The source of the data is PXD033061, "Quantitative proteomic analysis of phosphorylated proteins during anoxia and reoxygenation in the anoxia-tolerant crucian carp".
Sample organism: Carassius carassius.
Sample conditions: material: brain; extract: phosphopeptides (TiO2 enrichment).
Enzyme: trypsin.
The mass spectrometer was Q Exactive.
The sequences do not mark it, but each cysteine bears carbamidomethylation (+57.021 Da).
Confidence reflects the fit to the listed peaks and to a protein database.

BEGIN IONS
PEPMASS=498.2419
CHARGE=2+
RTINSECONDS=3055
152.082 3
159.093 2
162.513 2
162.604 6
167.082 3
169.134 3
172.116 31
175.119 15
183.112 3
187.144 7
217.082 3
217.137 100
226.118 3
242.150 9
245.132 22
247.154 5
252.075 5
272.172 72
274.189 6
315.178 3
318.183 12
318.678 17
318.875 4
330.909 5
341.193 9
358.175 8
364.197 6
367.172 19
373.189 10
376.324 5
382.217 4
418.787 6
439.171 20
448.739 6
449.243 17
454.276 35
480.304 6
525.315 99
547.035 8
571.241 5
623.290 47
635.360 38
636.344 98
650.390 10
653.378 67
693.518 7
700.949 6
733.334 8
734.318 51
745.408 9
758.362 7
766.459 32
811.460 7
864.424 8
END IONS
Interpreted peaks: y1 at 175.119, y2 at 272.172, y3 at 439.171, y5 at 623.290, y7 at 864.424, b2 at 245.132, b3 at 373.189, y3-H3PO4 at 341.193, y4-H3PO4 at 454.276, y5-H3PO4 at 525.315, y6-H3PO4 at 653.378, y6-H2O at 733.334, y6-NH3 at 734.318, y6-H2O²⁺ at 367.172, y7-H3PO4 at 766.459, a2 at 217.137, int. LQ at 242.150
Peptide: MLQAIS(+79.97)PR [toss-up, 50%]; alternatively MIQALS(+79.97)PR [toss-up, 50%]
I/L variants: identical fragment masses.